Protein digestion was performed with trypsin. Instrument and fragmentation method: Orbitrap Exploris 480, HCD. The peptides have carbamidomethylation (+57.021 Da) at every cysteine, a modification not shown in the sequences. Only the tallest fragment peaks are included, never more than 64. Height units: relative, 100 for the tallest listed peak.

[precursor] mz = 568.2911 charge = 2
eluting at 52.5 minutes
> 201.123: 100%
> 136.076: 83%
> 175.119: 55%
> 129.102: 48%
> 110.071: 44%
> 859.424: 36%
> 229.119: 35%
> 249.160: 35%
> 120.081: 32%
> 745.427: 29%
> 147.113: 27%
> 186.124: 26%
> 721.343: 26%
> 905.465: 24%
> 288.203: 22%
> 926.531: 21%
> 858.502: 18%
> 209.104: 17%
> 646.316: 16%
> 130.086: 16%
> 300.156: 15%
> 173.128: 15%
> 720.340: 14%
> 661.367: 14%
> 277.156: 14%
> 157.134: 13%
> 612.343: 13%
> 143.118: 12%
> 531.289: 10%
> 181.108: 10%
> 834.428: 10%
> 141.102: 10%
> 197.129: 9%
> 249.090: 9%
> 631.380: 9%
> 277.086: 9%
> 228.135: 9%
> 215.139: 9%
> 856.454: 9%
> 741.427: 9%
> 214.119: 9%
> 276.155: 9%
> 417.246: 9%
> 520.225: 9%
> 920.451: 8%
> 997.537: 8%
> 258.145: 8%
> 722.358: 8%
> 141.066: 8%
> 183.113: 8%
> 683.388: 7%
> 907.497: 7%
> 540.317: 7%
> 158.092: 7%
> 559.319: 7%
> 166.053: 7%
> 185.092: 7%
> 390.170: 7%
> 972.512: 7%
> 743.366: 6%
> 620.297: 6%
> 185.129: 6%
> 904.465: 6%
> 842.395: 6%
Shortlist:
1) YLNVDQDLR | near certain
Modified residues: none | Molecular formula: C49H78N14O17 | Error: +0.6 ppm | Backbone bonds with an ion: 6 of 8 | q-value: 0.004 | Measured neutral mass: 1134.568 Da
Peak labels: y1 +R 175.119 | y2 +L 288.203 | y4 +QD 531.289 | y5 +D 646.316 | y7 +NV 859.424 | y8 +L 972.512 | b2 +YL 277.156 | y1-NH3 158.092 | y7-NH3 842.395 | a2 249.160 | immonium Y 136.076
Likely co-fragmented peptide: DIAITVEDEK (2+), giving y1 147.113 | b2 229.119 | y2 276.155 | b3 300.156 | y4 520.225 | y6 720.340 | y8 904.465